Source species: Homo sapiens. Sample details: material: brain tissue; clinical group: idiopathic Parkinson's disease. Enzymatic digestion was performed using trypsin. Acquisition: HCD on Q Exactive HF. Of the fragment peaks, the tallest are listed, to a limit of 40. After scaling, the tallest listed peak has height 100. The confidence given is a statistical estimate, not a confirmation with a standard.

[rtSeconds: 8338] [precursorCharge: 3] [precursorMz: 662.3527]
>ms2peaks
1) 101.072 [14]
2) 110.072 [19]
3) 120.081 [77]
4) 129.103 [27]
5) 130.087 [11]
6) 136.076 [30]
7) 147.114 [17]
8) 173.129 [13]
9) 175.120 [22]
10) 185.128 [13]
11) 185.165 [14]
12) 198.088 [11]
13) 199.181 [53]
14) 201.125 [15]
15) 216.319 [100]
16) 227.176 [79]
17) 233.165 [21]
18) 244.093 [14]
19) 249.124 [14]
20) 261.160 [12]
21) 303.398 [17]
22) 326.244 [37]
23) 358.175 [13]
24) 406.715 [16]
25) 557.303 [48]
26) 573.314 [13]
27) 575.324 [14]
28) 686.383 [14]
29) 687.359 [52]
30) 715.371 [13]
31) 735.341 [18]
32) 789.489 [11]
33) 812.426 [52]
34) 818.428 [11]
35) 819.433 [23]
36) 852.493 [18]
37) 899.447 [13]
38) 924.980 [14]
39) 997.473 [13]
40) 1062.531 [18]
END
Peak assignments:
| m/z | ion |
|---|---|
| 175.120 | y1+ +R |
| 557.303 | y5+ |
| 715.371 | y7+ +SA |
| 812.426 | y8+ +P |
| 406.715 | y8++ |
| 185.128 | b2+ +LA |
| 101.072 | immonium Q |
Best candidate: LAIQEMVSLTSPSAPPTSR
Reliability: probable, 90%
Mods: none | Elemental formula: C85H145N23O29S | Error: +3.2 ppm | Intensity explained: 18% | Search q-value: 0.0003 | Observed mass: 1984.036 Da | Stretches of unproven order: L1-A2, I3-S11, S13-A14, P15-S18